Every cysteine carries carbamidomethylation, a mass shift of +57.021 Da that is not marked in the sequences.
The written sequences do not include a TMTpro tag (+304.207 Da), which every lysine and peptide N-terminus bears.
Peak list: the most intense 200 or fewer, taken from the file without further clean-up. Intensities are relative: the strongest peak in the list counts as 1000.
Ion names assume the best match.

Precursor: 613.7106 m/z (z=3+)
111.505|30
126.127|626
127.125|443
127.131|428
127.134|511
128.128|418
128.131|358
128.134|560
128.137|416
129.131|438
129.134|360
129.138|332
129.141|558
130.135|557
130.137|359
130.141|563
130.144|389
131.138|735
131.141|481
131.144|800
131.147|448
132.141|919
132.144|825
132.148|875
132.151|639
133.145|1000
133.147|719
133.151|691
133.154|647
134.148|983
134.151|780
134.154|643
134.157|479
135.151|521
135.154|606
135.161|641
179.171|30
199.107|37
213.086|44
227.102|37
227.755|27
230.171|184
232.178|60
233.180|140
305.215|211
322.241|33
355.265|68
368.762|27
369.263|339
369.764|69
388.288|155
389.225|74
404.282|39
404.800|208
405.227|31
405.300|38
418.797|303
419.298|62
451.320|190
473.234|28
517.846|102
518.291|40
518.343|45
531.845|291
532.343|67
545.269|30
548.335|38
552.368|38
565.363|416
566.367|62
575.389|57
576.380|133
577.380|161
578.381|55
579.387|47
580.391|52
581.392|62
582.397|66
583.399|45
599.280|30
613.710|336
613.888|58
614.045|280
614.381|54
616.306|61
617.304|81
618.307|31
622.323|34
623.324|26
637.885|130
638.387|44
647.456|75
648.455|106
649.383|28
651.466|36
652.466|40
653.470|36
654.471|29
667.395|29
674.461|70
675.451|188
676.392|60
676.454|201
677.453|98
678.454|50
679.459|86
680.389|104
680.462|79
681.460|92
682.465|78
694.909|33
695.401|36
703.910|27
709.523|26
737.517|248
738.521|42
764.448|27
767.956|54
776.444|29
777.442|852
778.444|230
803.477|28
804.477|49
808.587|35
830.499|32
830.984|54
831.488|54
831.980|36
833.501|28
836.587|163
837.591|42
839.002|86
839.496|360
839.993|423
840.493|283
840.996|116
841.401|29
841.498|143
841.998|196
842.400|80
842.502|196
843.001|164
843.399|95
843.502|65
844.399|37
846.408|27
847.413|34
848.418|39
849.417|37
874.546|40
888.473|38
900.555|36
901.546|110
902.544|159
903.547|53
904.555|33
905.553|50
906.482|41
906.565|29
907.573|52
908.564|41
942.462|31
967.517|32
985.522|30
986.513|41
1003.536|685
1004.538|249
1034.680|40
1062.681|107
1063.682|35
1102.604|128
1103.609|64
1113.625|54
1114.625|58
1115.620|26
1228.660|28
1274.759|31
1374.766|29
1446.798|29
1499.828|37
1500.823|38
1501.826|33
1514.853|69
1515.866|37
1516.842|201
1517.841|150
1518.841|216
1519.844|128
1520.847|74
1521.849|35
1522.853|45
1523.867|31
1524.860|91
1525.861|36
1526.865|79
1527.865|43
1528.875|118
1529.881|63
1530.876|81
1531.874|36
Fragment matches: 451.320 is y1 +K, 565.363 is y2 +N, 680.389 is y3 +D, 777.442 is y4 +P, 389.225 is y4^2, 906.482 is y5 +E, 1003.536 is y6 +P, 1102.604 is y7 +V, 737.517 is b1 +K, 369.263 is b1^2, 836.587 is b2 +V, 418.797 is b2^2, 1062.681 is b4 +PE, 531.845 is b4^2, 1274.759 is b6 +PD, 637.885 is b6^2, 694.909 is b7^2 +N, 548.335 is y2-NH3, 888.473 is y5-H2O, 985.522 is y6-H2O, 986.513 is y6-NH3, 709.523 is a1, 808.587 is a2, 1034.680 is a4, 613.710 is precursor^3, 305.215 is whole tag, 126.127 is reporter, 127.125 is reporter, 127.131 is reporter, 127.134 is reporter, 128.128 is reporter, 128.131 is reporter, 128.134 is reporter, 128.137 is reporter, 129.131 is reporter, 129.134 is reporter, 129.138 is reporter, 129.141 is reporter, 130.135 is reporter, 130.137 is reporter, 130.141 is reporter, 130.144 is reporter, 131.138 is reporter, 131.141 is reporter, 131.144 is reporter, 131.147 is reporter, 132.141 is reporter, 132.144 is reporter, 132.148 is reporter, 132.151 is reporter, 133.145 is reporter, 133.147 is reporter, 133.151 is reporter, 133.154 is reporter, 134.148 is reporter, 134.151 is reporter, 134.154 is reporter, 134.157 is reporter, 135.151 is reporter, 135.154 is reporter, 135.161 is reporter, 369.764 is b1^2 isotope, 419.298 is b2^2 isotope, 532.343 is b4^2 isotope, 566.367 is y2 isotope, 614.045 is precursor^3 isotope, 614.381 is precursor^3 2nd isotope, 638.387 is b6^2 isotope, 738.521 is b1 isotope, 778.444 is y4 isotope, 837.591 is b2 isotope, 1004.538 is y6 isotope, 1063.682 is b4 isotope, 1103.609 is y7 isotope
Candidate: KVPEPDNK
Estimated probability: 99%
Monoisotopic mass: 1838.1083 Da
Backbone bonds with an ion: 7 of 7
Measured neutral mass: 1838.110 Da

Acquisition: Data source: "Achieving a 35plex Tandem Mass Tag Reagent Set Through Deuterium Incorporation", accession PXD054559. The sample was sourced from Homo sapiens. Experimental condition: material: cells. The protein sample was treated with trypsin for digestion. The technique used to fragment the peptides was HCD.